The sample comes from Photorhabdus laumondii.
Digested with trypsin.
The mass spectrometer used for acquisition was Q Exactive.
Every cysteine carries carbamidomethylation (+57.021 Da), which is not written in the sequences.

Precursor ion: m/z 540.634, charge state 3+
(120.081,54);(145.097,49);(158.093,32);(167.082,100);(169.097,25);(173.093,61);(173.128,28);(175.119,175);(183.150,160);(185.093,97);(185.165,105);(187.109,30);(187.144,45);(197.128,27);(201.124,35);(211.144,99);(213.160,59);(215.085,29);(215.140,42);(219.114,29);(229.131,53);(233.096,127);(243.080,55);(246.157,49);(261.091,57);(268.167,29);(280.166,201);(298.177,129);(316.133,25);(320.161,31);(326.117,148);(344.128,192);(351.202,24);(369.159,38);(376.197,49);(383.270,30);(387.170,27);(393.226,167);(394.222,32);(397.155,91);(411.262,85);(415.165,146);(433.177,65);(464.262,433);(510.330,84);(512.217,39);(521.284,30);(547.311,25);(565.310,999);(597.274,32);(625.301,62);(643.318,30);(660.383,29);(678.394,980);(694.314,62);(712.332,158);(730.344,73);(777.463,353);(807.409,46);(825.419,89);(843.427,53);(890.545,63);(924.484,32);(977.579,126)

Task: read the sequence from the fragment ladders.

The precursor m/z of 540.634 at charge 3+ translates to a neutral mass of 1618.880 Da.

y ladder as read from the C-terminus, with water plus a proton (19.018) as the base:
y1 175.119: +156.101 = R
y2 246.157: +71.038 = A
y3 393.226: +147.069 = F
y4 464.262: +71.036 = A
y5 565.310: +101.048 = T
y6 678.394: +113.084 = L/I
y7 777.463: +99.069 = V
y8 890.545: +113.082 = L/I
y9 977.579: +87.034 = S
From the last y ion to the intact peptide (MH+): 642.31 = residues not identified by this step

Start at 1.007 (a proton) and follow the b series from the N-terminus:
b2 261.091: +260.084 = a gap that could be E + M
b4 433.177: +172.086 = a gap that could be A + T
b6 643.318: +210.141 = a gap that could be L/I + P
b7 730.344: +87.026 = S
b8 843.427: +113.083 = L/I

These singly charged ions give only part of the sequence: <260.084><172.086><210.141>SLVLTAFAR. L stands for leucine or isoleucine, which have the same mass.

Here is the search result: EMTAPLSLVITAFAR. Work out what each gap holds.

- EM: calculated 260.083, observed 260.084
- TA: calculated 172.085, observed 172.086
- PL: calculated 210.137, observed 210.141
Whole peptide: calculated 1618.875 Da, measured 1618.880.

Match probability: 0.99
Matched peaks: 175.119 y1 | 246.157 y2 | 393.226 y3 | 464.262 y4 | 565.310 y5 | 678.394 y6 | 777.463 y7 | 890.545 y8 | 977.579 y9 | 261.091 b2 | 433.177 b4 | 643.318 b6 | 730.344 b7 | 843.427 b8 | 158.093 y1-NH3 | 229.131 y2-NH3 | 376.197 y3-NH3 | 660.383 y6-H2O | 243.080 b2-H2O | 344.128 b3-H2O | 415.165 b4-H2O | 512.217 b5-H2O | 625.301 b6-H2O | 712.332 b7-H2O | 825.419 b8-H2O | 924.484 b9-H2O | 233.096 a2 | 145.097 int(TA-CO) | 169.097 int(AP) | 173.093 int(TA) | 173.128 int(LS-CO) | 183.150 int(PL-CO) | 185.165 int(LV-CO) | 187.144 int(IT-CO) | 197.128 int(IT-H2O) | 201.124 int(LS) | 211.144 int(PL) | 213.160 int(LV) | 215.140 int(IT) | 219.114 int(AF) | 280.166 int(PLS-H2O) | 298.177 int(PLS) | 320.161 int(TAF) | 411.262 int(PLSL) | 510.330 int(PLSLV) | 120.081 Imm-F